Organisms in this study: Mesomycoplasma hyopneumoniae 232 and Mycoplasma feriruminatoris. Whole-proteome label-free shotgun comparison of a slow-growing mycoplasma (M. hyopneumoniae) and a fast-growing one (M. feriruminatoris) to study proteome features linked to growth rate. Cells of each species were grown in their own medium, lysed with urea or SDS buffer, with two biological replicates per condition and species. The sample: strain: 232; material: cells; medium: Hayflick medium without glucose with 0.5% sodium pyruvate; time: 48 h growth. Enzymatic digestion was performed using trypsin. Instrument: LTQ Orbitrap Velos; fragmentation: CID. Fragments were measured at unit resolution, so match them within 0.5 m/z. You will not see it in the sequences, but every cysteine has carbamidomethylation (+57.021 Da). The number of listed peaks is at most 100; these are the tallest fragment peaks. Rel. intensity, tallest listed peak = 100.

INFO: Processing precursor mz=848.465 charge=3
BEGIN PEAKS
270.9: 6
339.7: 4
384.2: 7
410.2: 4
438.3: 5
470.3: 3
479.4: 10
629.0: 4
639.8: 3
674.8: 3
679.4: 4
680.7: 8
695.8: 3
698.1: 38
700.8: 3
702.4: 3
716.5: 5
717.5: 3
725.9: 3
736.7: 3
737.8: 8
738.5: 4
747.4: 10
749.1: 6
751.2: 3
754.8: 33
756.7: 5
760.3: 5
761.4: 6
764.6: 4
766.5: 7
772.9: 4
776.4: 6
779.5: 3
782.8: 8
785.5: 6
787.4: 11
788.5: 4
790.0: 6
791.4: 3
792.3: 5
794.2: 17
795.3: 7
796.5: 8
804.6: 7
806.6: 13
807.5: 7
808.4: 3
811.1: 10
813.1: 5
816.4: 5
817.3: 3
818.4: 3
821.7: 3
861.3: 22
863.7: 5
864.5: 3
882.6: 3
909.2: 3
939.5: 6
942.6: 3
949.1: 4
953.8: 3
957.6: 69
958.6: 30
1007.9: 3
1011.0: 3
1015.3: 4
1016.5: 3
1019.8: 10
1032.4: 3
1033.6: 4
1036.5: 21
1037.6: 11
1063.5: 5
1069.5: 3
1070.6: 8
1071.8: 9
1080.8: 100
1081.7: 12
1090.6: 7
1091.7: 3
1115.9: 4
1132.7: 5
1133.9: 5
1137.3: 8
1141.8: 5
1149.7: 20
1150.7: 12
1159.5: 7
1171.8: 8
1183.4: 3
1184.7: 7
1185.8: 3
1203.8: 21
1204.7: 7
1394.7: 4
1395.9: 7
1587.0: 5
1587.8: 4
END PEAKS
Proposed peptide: GNVIPENVNVLPINIPIGTQFSHA [90%]
Modified residues: none | Elemental formula: C115H183N31O34 | Monoisotopic mass: 2542.3544 Da | Cleavages seen: 9 of 23 | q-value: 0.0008 | From protein: Pyruvate dehydrogenase E1 component subunit alpha (pdhA, Q601D7) | Location: 133-156 | Observed mass: 2542.373 Da | Specificity: one end was not made by the enzyme
Peak annotations: 384.2 = b4, 479.4 = y9(2+), 680.7 = b13(2+), 698.1 = y13(2+), 747.4 = y7, 754.8 = y14(2+), 794.2 = b15(2+), 806.6 = b8-17, 807.5 = b8-17 13C, 861.3 = y16(2+), 939.5 = y9-18, 957.6 = y9, 958.6 = y9 13C, 1019.8 = b10-17, 1036.5 = b10, 1037.6 = b10 13C, 1070.6 = y10, 1071.8 = y20-18(2+), 1080.8 = y20(2+), 1137.3 = y21(2+), 1149.7 = b11, 1150.7 = b11 13C, 1184.7 = y11, 1185.8 = y11 13C, 1394.7 = y13, 1587.0 = b15, 1587.8 = b15 13C